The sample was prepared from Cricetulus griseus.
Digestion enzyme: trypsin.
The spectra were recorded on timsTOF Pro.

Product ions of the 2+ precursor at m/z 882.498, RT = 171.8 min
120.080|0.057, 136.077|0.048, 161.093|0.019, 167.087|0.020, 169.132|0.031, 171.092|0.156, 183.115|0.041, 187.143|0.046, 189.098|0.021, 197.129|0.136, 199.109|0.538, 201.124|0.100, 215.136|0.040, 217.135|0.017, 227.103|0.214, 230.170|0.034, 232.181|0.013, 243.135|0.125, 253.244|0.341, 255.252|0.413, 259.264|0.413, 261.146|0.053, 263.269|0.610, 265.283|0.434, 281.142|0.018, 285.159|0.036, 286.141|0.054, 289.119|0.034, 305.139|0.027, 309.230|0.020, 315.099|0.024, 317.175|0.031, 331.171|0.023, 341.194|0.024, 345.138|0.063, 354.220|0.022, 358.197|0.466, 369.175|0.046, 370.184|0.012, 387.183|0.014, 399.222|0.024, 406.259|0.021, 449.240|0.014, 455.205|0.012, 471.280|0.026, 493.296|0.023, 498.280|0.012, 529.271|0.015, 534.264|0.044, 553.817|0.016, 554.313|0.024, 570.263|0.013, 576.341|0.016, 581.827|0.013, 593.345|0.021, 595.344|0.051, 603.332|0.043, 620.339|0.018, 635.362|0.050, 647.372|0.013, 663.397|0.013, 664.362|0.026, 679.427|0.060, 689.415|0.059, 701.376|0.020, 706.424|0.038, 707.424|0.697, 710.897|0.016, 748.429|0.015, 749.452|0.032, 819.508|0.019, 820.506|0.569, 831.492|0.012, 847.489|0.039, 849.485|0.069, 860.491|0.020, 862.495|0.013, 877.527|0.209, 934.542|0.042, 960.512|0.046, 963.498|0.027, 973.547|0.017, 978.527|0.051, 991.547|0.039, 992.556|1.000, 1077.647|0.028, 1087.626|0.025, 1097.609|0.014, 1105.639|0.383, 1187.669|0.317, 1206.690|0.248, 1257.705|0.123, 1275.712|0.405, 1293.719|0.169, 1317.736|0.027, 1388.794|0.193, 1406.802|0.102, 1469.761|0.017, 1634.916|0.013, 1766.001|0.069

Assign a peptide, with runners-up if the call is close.
[+304.2071]-TSTILGDITSIPEL
Conf.: high, 99%
Could also be: none in contention

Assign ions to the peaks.
PE-CO internal = 199.109; SI internal = 201.124; PE internal = 227.103; y(2)-H2O = 243.135; y(2) = 261.146; LGD internal = 286.141; y(3) = 358.197; ILGD internal = 399.222; b(1) = 406.259; y(4) = 471.280; b(2) = 493.296; a(4) = 679.427; b(4)-H2O = 689.415; b(4) = 707.424; b(5) = 820.506; b(6) = 877.527; b(7) = 992.556; a(8) = 1077.647; b(8)-H2O = 1087.626; b(8) = 1105.639; b(9) = 1206.690; b(10)-H2O = 1275.712; b(10) = 1293.719; b(11)-H2O = 1388.794; b(11) = 1406.802

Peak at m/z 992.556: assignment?
The peak at m/z 992.556 is b(7): the first 7 residues (TSTILGD), charge 1+.